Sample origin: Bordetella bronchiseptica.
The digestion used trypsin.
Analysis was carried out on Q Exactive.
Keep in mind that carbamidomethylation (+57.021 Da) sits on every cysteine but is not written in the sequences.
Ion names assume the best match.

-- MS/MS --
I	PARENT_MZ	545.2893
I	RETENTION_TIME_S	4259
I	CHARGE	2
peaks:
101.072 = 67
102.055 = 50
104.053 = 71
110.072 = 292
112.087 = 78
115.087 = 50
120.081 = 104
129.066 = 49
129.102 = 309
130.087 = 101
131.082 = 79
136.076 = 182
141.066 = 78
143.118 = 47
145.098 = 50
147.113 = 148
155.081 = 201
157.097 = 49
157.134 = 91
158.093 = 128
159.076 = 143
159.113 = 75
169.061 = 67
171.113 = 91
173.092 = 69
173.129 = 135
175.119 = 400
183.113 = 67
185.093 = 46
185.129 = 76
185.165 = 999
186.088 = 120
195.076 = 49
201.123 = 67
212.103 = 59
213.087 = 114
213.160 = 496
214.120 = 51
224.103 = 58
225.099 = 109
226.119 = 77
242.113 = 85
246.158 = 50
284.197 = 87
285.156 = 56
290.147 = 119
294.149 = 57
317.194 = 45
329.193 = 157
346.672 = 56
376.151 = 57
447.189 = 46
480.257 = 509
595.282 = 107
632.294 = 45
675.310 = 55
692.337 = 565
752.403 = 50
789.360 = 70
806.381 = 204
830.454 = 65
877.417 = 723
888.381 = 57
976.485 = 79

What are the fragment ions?
175.12 is y1+ +R; 246.16 is y2+ +A; 317.19 is y3+ +A; 480.26 is y4+ +Y; 595.28 is y5+ +D; 692.34 is y6+ +P; 346.67 is y6++; 806.38 is y7+ +N; 877.42 is y8+ +A; 976.49 is y9+ +V; 213.16 is b2+ +IV; 284.20 is b3+ +A; 158.09 is y1-NH3+; 675.31 is y6-NH3+; 789.36 is y7-NH3+; 185.17 is a2+; 143.12 is int VA-CO; 171.11 is int VA; 185.09 is int PD-CO; 186.09 is int AN; 212.10 is int NP; 213.09 is int PD; 285.16 is int VAN; 376.15 is int PDY; 447.19 is int PDYA; 112.09 is imm(R-NH3); 136.08 is imm(Y)

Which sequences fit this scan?
IVANPDYAAR (confidence 99%)

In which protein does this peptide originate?
Tripartite tricarboxylate transporter family receptor (L490_4630, A0ABR4RJV5), residues 291 to 300.

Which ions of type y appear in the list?
y1, y2, y3, y4, y5, y6, y7, y8 and y9.

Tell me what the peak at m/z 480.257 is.
That peak, m/z 480.257, is y4+: the last 4 residues (YAAR), charge 1+.